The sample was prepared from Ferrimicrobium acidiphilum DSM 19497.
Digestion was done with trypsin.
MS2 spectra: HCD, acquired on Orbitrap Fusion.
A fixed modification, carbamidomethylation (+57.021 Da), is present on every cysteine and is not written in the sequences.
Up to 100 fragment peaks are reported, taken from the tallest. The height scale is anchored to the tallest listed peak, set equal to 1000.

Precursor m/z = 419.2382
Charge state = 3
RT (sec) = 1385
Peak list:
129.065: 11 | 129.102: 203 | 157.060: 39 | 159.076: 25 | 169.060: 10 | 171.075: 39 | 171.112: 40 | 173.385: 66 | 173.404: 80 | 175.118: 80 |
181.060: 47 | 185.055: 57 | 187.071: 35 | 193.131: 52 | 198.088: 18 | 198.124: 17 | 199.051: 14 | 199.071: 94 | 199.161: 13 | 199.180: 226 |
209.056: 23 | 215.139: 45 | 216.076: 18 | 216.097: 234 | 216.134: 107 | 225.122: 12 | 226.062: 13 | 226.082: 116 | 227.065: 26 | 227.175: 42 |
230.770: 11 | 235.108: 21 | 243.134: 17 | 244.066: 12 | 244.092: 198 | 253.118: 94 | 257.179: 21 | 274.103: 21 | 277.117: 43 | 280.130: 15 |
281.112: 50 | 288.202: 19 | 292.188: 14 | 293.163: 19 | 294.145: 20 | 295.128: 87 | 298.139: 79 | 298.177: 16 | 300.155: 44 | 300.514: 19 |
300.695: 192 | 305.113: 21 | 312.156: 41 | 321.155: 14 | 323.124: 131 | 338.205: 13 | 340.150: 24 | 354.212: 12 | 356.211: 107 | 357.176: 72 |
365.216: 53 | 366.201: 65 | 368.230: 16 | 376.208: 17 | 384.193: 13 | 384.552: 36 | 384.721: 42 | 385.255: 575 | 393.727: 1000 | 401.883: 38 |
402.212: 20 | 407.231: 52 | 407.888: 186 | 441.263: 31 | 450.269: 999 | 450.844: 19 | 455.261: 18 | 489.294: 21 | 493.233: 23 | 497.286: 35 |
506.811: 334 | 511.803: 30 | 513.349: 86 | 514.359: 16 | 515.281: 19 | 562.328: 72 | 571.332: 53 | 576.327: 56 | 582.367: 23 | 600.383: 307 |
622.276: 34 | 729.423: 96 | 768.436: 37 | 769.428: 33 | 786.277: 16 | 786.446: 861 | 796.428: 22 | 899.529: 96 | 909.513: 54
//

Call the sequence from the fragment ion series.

The neutral mass is 1254.693 Da for the 3+ precursor at m/z 419.2382.

From the C-terminus, the y series, with water plus one proton (19.018) as its origin:
y1 175.118: +156.100 = R
y2 288.202: +113.084 = L/I
y3 385.255: +97.053 = P
y4 513.349: +128.094 = K
y5 600.383: +87.034 = S
y6 729.423: +129.040 = E
y7 786.446: +57.023 = G
y8 899.529: +113.083 = L/I
Remainder from the last y ion to MH+: 356.17 = a gap, not read here

b ladder as read from the N-terminus, with a proton (1.007) as the base:
b2 244.092: +243.085 = a gap, perhaps D + Q, or E + N, or G + W
b3 357.176: +113.084 = L/I

That gives [243.085 Da]LLGESKPLR; these steps do not settle the rest. Leu and Ile weigh the same, so both are written L.

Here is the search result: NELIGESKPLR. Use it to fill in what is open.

NE weighs 243.086, for the gap of 243.085.
The whole peptide comes to 1254.693 Da, against 1254.693 measured.

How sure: firm, 99%
Peak identities: [(175.118, "y1"), (288.202, "y2"), (385.255, "y3"), (193.131, "y3++"), (513.349, "y4"), (257.179, "y4++"), (600.383, "y5"), (300.695, "y5++"), (729.423, "y6"), (365.216, "y6++"), (786.446, "y7"), (393.727, "y7++"), (899.529, "y8"), (450.269, "y8++"), (300.514, "y8+++"), (506.811, "y9++"), (571.332, "y10++"), (244.092, "b2"), (357.176, "b3"), (368.230, "y3-NH3"), (582.367, "y5-H2O"), (356.211, "y6-H2O++"), (768.436, "y7-H2O"), (384.721, "y7-H2O++"), (441.263, "y8-H2O++"), (562.328, "y10-H2O++"), (226.082, "b2-H2O"), (227.065, "b2-NH3"), (340.150, "b3-NH3"), (216.097, "a2"), (159.076, "internal GE-CO"), (169.060, "internal GE-H2O"), (171.112, "internal IG"), (187.071, "internal GE"), (198.124, "internal SK-H2O"), (199.180, "internal LI-CO"), (215.139, "internal EL-CO"), (216.134, "internal SK"), (225.122, "internal EL-H2O"), (227.175, "internal LI"), (243.134, "internal EL"), (274.103, "internal GES"), (300.155, "internal IGE")]